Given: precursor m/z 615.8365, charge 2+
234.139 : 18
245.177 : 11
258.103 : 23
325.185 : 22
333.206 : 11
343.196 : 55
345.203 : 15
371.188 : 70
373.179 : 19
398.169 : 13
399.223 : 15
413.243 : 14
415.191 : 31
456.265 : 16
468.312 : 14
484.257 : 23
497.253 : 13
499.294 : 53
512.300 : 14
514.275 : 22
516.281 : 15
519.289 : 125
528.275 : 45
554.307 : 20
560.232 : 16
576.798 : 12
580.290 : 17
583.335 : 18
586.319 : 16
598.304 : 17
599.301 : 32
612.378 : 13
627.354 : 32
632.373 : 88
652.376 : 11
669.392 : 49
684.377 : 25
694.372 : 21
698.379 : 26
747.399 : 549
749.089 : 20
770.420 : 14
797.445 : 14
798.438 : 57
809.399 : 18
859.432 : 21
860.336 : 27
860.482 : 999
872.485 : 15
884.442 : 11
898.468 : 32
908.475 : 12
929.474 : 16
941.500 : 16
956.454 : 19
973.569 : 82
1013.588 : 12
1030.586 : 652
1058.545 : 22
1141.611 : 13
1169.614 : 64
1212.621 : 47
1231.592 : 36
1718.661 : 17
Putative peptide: AEGILDLWVSK (99%)
Monoisotopic mass: 1229.6656 Da | Intensity explained: 72% | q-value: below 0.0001 | Order not fixed by the main ion series: A1-E2, V9-K11
Assignments: 519.289 is y4, 632.373 is y5, 747.399 is y6, 860.482 is y7, 973.569 is y8, 1030.586 is y9, 371.188 is b4, 599.301 is b6, 898.468 is b8, 1141.611 is y10-H2O, 694.372 is b7-H2O, 343.196 is a4, 399.223 is int(GILD), 528.275 is int(LDLW)

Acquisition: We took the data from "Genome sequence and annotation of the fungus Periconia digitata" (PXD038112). The sample material stems from Periconia digitata. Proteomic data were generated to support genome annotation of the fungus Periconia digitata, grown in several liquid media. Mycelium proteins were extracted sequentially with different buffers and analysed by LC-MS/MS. Sample conditions: strain: Y3 (CNCM I-4278); material: mycelium. Enzyme used for proteolysis: trypsin. Mass spectrometer: timsTOF Pro.